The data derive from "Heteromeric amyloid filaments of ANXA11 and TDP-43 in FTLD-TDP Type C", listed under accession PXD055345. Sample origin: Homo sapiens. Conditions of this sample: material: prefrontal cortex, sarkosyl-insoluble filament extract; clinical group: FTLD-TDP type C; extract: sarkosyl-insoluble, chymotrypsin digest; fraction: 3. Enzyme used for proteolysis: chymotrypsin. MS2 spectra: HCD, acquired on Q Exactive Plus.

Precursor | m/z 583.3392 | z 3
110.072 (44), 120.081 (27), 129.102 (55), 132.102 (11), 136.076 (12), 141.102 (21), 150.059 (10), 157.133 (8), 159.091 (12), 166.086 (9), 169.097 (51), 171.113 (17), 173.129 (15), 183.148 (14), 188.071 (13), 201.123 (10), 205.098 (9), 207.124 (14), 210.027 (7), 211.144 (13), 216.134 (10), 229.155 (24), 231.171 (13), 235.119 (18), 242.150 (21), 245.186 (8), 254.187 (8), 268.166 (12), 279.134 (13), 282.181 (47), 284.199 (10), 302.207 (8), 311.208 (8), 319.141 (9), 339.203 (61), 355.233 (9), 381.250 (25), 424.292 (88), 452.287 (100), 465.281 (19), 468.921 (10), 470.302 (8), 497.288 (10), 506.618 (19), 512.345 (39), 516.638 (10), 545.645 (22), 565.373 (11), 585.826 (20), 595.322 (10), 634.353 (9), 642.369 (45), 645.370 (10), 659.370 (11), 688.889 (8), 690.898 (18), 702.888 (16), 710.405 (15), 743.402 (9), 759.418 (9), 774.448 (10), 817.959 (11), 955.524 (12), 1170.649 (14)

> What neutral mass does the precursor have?
That works out to 1746.996 Da: (m/z − 1.00728) × 3.

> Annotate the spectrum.
132.102 (y1), 231.171 (y2), 465.281 (y4), 710.405 (y13²⁺), 774.448 (y14²⁺), 516.638 (y14³⁺), 817.959 (y15²⁺), 545.645 (y15³⁺), 201.123 (b2), 1170.649 (b11), 585.826 (b11²⁺), 642.369 (b12²⁺), 690.898 (b13²⁺), 759.418 (b14²⁺), 311.208 (b3-H2O), 173.129 (a2), 110.072 (H immonium)

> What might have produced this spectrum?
{"ISKDSLADRALLPHVL": "confident, 99%"}